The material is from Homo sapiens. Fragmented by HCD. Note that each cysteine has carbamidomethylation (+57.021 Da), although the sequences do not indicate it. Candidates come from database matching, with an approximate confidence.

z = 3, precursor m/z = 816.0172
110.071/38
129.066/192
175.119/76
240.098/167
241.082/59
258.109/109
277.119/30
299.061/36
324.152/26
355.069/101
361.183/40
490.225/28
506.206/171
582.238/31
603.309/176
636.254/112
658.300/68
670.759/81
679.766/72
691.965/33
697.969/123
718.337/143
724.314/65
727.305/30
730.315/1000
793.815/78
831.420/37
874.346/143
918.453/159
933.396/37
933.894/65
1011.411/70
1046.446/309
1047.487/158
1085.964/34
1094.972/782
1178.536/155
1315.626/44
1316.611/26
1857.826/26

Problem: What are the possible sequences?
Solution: EQPPEEEYEHMESLDLEADR
Assignment confidence: 99%

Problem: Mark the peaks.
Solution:
175.119  y1
361.183  y3
490.225  y4
603.309  y5
718.337  y6
831.420  y7
918.453  y8
1047.487  y9
1178.536  y10
658.300  y11²⁺
933.396  y15²⁺
1046.446  y17²⁺
697.969  y17³⁺
1094.972  y18²⁺
730.315  y18³⁺
258.109  b2
1085.964  y18-H2O²⁺
240.098  b2-H2O
241.082  b2-NH3
582.238  int. PPEEE
110.071  imm(H)
933.894  y15²⁺ M+1